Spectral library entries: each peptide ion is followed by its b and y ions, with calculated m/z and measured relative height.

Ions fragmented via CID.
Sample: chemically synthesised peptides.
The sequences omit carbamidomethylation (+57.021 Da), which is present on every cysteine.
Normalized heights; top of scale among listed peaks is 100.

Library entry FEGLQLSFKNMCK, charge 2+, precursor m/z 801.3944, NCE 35
277.118	13	b2
307.143	13	y2
334.140	31	b3
414.199	1	y6++
438.184	10	y3
447.224	7	b4
457.715	3	y7++
514.257	2	y8++
552.227	34	y4
575.282	9	b5
578.286	7	y9++
582.806	1	b10++
634.828	12	y10++
648.326	3	b11++
663.339	73	y11++
680.322	25	y5
688.366	12	b6
727.860	18	y12++
728.342	18	b12++
775.398	8	b7
827.390	37	y6
914.422	100	y7
922.467	6	b8
1027.506	79	y8
1050.562	8	b9
1155.565	33	y9
1164.605	8	b10
1268.649	2	y10
1295.645	18	b11
1325.670	12	y11
1454.713	1	y12
1455.676	9	b12

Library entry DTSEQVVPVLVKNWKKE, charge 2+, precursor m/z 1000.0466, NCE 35
304.114	1	b3
404.250	1	y3
433.157	1	b4
561.215	3	b5
572.348	1	y9++
590.330	2	y4
620.874	1	y10++
648.364	1	b12++
660.284	12	b6
670.408	1	y11++
704.373	5	y5
705.385	2	b13++
719.943	1	y12++
759.352	12	b7
783.972	3	y13++
798.425	1	b14++
832.468	14	y6
848.493	3	y14++
856.405	1	b8
862.473	2	b15++
892.009	6	y15++
926.520	30	b16++
931.536	8	y7
942.533	32	y16++
955.473	4	b9
1044.620	9	y8
1068.557	3	b10
1143.688	2	y9
1167.626	4	b11
1240.741	100	y10
1295.721	1	b12
1339.810	24	y11
1409.763	2	b13
1438.878	6	y12
1566.937	1	y13
1595.843	3	b14
1723.938	6	b15
1783.011	1	y15

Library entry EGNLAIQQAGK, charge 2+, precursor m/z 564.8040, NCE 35
187.071	1	b2
204.134	11	y2
266.148	1	y5++
275.171	11	y3
301.114	14	b3
358.208	1	y7++
403.230	27	y4
414.198	12	b4
471.772	5	y9++
485.235	15	b5
500.283	1	y10++
531.289	95	y5
598.320	11	b6
644.373	100	y6
715.410	95	y7
726.378	6	b7
828.494	12	y8
854.437	3	b8
925.474	6	b9
942.537	1	y9
982.495	3	b10
999.558	1	y10

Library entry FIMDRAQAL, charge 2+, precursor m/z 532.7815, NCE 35
203.139	15	y2
261.160	33	b2
331.198	3	y3
332.168	1	b5++
337.185	1	y6++
367.686	1	b6++
392.200	3	b3
402.235	7	y4
402.705	10	y7++
431.716	8	b7++
467.234	58	b8++
507.227	2	b4
558.336	3	y5
663.328	6	b5
673.363	18	y6
734.365	9	b6
804.403	100	y7
862.424	42	b7
917.487	2	y8
933.461	10	b8

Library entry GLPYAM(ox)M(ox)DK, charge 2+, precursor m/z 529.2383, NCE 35
171.113	1	b2
262.140	1	y2
268.166	1	b3
278.609	1	y4++
314.127	1	y5++
395.659	1	y6++
409.175	1	y3
431.229	1	b4
444.186	100	y7++
500.728	1	y8++
502.266	1	b5
556.211	1	y4
627.248	1	y5
649.301	1	b6
790.311	1	y6
796.337	1	b7
887.364	5	y7
911.364	1	b8

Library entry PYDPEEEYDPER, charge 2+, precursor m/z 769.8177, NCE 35
261.123	5	b2
304.162	1	y2
376.150	39	b3
401.214	48	y3
473.203	1	b4
516.241	7	y4
533.720	1	y8++
582.246	7	y9++
602.246	4	b5
639.760	12	y10++
679.305	12	y5
721.291	1	y11++
731.288	9	b6
808.347	12	y6
860.331	10	b7
937.390	9	y7
1023.394	7	b8
1066.432	4	y8
1138.421	55	b9
1163.485	100	y9
1235.474	1	b10
1278.512	38	y10
1364.516	3	b11
1441.575	4	y11

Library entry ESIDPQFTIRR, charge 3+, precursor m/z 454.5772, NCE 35
166.114	1	y2++
175.119	2	y1
217.082	1	b2
222.656	1	y3++
273.180	2	y4++
330.166	1	b3
331.220	1	y2
346.714	5	y5++
410.743	3	y6++
444.304	1	y3
445.193	1	b4
459.269	63	y7++
516.783	100	y8++
545.352	1	y4
573.325	12	y9++
616.841	1	y10++
670.304	1	b6
692.420	1	y5
820.479	1	y6

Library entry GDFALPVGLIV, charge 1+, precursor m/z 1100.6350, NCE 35
320.124	1	b3
344.254	1	y3
391.161	1	b4
401.276	1	y4
500.344	1	y5
504.245	3	b5
597.397	75	y6
601.298	1	b6
700.366	10	b7
710.481	11	y7
757.388	7	b8
781.518	2	y8
870.472	58	b9
928.587	1	y9
983.556	100	b10
1043.614	1	y10

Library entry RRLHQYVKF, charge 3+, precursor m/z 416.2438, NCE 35
157.108	1	b2++
166.086	19	y1
197.128	1	y3++
282.180	1	b4++
294.181	6	y2
342.689	7	y5++
346.209	4	b5++
393.250	14	y3
411.219	2	y6++
426.294	1	b3
427.741	15	b6++
467.761	1	y7++
477.275	43	b7++
541.323	100	b8++
545.811	1	y8++
556.313	1	y4
563.352	1	b4
684.372	1	y5
691.411	1	b5
854.474	1	b6
934.515	1	y7
953.543	1	b7

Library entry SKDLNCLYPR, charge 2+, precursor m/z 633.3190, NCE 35
216.134	12	b2
272.172	42	y2
331.161	9	b3
416.205	2	b7++
435.235	35	y3
444.245	10	b4
468.242	1	y7++
497.737	1	b8++
546.263	1	b9++
548.319	13	y4
558.288	7	b5
589.803	18	y9++
708.350	29	y5
718.319	5	b6
822.393	49	y6
831.403	15	b7
935.477	40	y7
994.466	40	b8
1050.504	100	y8
1091.519	3	b9

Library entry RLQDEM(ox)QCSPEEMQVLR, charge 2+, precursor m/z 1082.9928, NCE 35
387.271	1	y3
398.251	4	b3
513.278	100	b4
515.330	3	y4
539.226	3	b8++
631.269	5	b10++
642.321	12	b5
646.370	37	y5
688.818	7	y11++
775.413	32	y6
789.356	8	b6
825.831	2	b13++
889.861	2	b14++
904.456	7	y7
917.415	13	b7
939.395	2	b15++
948.400	5	y15++
995.937	4	b16++
1001.508	20	y8
1004.942	6	y16++
1088.541	2	y9
1164.477	9	b9
1248.571	8	y10
1376.630	3	y11
1390.573	14	b11
1519.615	13	b12
1523.665	8	y12
1650.656	6	b13
1652.708	57	y13
1767.735	2	y14
1778.714	5	b14
1877.783	1	b15
1990.867	12	b16

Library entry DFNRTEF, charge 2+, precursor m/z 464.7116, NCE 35
166.086	41	y1
263.103	21	b2
267.127	1	b4++
295.129	6	y2
377.146	4	b3
382.172	17	b6++
396.177	6	y3
407.198	16	y6++
533.247	17	b4
552.278	10	y4
634.294	19	b5
666.321	53	y5
763.337	100	b6
813.389	1	y6

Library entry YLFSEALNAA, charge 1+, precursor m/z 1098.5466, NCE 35
424.223	1	b3
459.256	2	y5
511.255	1	b4
588.299	1	y6
640.298	4	b5
675.331	4	y7
711.335	10	b6
822.399	3	y8
824.419	20	b7
935.483	1	y9
938.462	15	b8
1009.499	100	b9

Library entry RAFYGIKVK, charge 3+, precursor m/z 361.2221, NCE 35
114.576	1	b2++
123.594	1	y2++
147.113	10	y1
187.642	2	y3++
188.111	1	b3++
228.146	17	b2
244.184	7	y4++
246.181	11	y2
269.642	2	b4++
272.694	17	y5++
298.153	4	b5++
354.226	5	y6++
354.695	5	b6++
374.276	27	y3
375.214	100	b3
418.742	1	b7++
427.760	2	y7++
463.279	6	y8++
468.277	26	b8++
487.360	17	y4
538.277	18	b4
544.382	52	y5
595.299	27	b5
707.445	3	y6
708.383	14	b6
836.478	2	b7
854.513	1	y7
925.551	1	y8
935.546	1	b8